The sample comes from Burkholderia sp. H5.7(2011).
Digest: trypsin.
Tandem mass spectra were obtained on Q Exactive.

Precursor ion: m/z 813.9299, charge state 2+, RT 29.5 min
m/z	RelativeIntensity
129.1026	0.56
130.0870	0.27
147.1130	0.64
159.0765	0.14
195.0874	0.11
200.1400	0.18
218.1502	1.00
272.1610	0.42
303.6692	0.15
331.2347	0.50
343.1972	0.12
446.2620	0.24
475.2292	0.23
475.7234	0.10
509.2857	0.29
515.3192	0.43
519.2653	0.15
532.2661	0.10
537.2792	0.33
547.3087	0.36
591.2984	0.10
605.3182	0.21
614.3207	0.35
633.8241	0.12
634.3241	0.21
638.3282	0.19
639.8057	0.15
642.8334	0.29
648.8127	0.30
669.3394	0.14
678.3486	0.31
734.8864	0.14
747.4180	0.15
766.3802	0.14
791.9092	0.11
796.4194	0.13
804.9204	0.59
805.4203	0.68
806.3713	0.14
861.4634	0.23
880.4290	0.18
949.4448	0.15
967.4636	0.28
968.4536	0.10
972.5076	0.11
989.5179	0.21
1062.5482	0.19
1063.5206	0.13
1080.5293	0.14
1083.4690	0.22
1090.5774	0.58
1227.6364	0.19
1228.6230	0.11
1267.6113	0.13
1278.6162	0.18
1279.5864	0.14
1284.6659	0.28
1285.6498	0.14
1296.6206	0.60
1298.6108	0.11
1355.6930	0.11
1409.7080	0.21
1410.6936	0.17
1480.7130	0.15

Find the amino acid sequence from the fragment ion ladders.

The precursor ion at m/z 813.9299 carries charge 2+, so its neutral mass is 1625.845 Da.

Here is the y series, read from the C-terminus and starting from water plus a proton (19.018):
y1 147.1130: +128.0952 = K
y2 218.1502: +71.0372 = A
y3 331.2347: +113.0845 = L/I
y4 446.2620: +115.0273 = D
y5 547.3087: +101.0467 = T
y7 747.4180: +200.1093 = a gap that fits L/I + S, or T + V (order open)
y8 861.4634: +114.0454 = N
y9 989.5179: +128.0545 = Q
y10 1090.5774: +101.0595 = T
y11 1227.6364: +137.0590 = H
y12 1284.6659: +57.0295 = G
y13 1355.6930: +71.0271 = A
Final y -> MH+: 271.16 = an unassigned stretch

b-ion ladder, read starting at the N-terminus, from a single proton (1.007):
b2 159.0765: +158.0692 = a gap that fits A + S, or G + T (order open)
b3 272.1610: +113.0845 = L/I
b4 343.1972: +71.0362 = A
b6 537.2792: +194.0820 = a gap that fits G + H (order open)
b7 638.3282: +101.0490 = T
b8 766.3802: +128.0520 = Q
b9 880.4290: +114.0488 = N
b10 967.4636: +87.0346 = S
b(n) 1296.6206: +329.1570 = an unassigned stretch
b(n) 1409.7080: +113.0874 = L/I
From the end of the b ladder to the whole peptide (MH+, less water): 199.13 = a gap that fits A + K (order open)

Across the two ladders, b 967.4636 to the complement of y 547.3087: 113.09 = L/I

From these steps alone: {158.0692}LAGHTQNSLTDLAK. I and L are not distinguished.

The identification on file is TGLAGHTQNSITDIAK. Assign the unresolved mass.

Gap 158.0692 -> TG (158.069)
Total: 1625.837 Da calculated, 1625.845 Da from the precursor.

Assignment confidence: high
Fragment assignments:
- y1-18, 129.10
- y1-17, 130.09
- y1, 147.11
- b2, 159.08
- int(GH), 195.09
- y2-18, 200.14
- y2, 218.15
- b3, 272.16
- y3, 331.23
- b4, 343.20
- y4, 446.26
- b10-18^2, 475.23
- b10-17^2, 475.72
- a6, 509.29
- b6-18, 519.27
- b11-17^2, 532.27
- b6, 537.28
- y5, 547.31
- b12^2, 591.30
- y11-18^2, 605.32
- y11^2, 614.32
- y12-18^2, 633.82
- y12-17^2, 634.32
- b7, 638.33
- b13-18^2, 639.81
- y12^2, 642.83
- b13^2, 648.81
- y13-18^2, 669.34
- y13^2, 678.35
- y14^2, 734.89
- y7, 747.42
- b8, 766.38
- prec-18^2, 804.92
- prec-17^2, 805.42
- y8, 861.46
- b9, 880.43
- b10-18, 949.44
- b10, 967.46
- y9-17, 972.51
- y9, 989.52
- b11-18, 1062.55
- b11-17, 1063.52
- y10, 1090.58
- y11, 1227.64
- b13-18, 1278.62
- b13-17, 1279.59
- y12, 1284.67
- b13, 1296.62
- y13, 1355.69
- b14, 1409.71